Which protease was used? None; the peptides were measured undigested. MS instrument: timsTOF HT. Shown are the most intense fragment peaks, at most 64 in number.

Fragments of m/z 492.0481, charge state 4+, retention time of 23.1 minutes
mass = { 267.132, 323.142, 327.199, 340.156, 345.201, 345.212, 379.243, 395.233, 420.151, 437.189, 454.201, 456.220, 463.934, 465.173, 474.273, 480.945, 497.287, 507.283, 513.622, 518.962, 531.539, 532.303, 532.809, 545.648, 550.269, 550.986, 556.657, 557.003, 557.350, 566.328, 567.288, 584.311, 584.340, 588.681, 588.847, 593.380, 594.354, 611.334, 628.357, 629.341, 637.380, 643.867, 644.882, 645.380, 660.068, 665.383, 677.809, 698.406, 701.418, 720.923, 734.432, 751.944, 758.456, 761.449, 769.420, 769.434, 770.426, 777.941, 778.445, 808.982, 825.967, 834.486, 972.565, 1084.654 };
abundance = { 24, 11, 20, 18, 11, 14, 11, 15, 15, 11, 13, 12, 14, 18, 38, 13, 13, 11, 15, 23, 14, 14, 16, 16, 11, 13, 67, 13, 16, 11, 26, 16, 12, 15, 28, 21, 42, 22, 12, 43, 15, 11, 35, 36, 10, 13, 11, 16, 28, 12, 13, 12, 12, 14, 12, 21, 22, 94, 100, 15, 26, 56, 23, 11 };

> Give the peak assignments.
267.132  y_2
379.243  KIH internal
395.233  y_3
456.220  LNNN internal
474.273  y_4-H2O
480.945  y_12 3+
518.962  y_13 3+
556.657  y_14 3+
594.354  y_15 3+
611.334  y_5-H2O
629.341  y_5
720.923  y_12 2+
769.434  y_13-NH3 2+
777.941  y_13 2+
778.445  y_13 2+ iso1
825.967  y_14-NH3 2+
834.486  y_14 2+
1084.654  y_9

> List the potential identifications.
ALILNNNKLTKIHPKTF
Certainty: 99%